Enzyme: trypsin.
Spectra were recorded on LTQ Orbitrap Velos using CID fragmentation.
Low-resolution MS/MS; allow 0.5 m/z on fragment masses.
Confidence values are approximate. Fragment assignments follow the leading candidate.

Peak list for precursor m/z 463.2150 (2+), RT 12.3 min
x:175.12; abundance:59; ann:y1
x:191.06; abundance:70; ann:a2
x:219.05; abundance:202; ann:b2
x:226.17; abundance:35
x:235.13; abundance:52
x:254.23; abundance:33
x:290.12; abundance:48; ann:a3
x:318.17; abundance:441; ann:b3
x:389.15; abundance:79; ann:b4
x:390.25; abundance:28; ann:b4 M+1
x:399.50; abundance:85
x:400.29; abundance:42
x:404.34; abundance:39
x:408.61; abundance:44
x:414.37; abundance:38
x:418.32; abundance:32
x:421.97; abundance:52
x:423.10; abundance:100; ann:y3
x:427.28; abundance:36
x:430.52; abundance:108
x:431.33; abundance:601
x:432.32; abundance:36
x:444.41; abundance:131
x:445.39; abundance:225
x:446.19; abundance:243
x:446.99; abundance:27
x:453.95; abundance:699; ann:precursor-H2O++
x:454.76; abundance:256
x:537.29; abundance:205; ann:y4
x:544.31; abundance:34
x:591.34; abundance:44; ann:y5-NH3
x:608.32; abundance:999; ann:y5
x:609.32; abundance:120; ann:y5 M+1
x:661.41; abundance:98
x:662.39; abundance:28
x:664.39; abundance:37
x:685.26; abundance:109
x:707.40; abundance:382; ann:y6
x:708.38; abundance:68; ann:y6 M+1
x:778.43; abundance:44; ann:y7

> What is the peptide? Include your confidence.
M(ox)AVANTM(ox)R (0.99)

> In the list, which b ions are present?
b2, b3 and b4.

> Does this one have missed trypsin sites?
The peptide contains none.

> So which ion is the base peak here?
m/z 608.32 is identified as y5, representing the last 5 residues (ANTMR), charge 1+.

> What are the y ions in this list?
y1, y3, y4, y5, y6 and y7.